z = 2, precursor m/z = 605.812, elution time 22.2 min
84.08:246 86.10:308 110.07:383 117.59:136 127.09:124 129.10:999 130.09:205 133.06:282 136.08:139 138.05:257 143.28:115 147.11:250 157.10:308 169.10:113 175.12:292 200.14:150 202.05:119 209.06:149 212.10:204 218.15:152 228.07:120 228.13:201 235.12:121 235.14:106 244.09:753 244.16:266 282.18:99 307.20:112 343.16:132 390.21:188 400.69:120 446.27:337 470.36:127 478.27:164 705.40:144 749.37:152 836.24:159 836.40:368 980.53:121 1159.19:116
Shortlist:
#1 DQVYLNPHPK [very strong]
Intensity explained: 45%
Bond coverage: 6 of 9
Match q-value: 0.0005
Protein match: DUF1722 domain-containing protein (NITMOv2_0145, A0A0K2G6M9)
Location: 309-318
Order not fixed by the main ion series: D1-Q2, L5-N6, P7-H8
Assigned peaks: 147.11 (y1 +K); 244.16 (y2 +P); 478.27 (y4 +PH); 705.40 (y6 +LN); 244.09 (b2 +DQ); 343.16 (b3 +V); 129.10 (y1-H2O); 130.09 (y1-NH3); 84.08 (K-NH3 immonium); 86.10 (L/I immonium); 110.07 (H immonium); 136.08 (Y immonium)

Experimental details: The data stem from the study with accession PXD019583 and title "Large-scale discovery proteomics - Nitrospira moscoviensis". The sample under study is from Nitrospira moscoviensis. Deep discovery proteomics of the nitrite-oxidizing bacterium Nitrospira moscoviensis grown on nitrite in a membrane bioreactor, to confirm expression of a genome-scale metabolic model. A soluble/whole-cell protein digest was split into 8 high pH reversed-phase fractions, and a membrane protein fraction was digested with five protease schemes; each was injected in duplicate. Sample details: run type: fraction series; strain: M-1; genome: NZ_CP011801.1; material: cells; medium: NOB mineral salts medium with nitrite; setting: membrane bioreactor, steady state; extract: soluble protein fraction, high pH reversed-phase fractionated; fraction: high pH fraction 3. Digested with trypsin. Spectrometer: Q Exactive.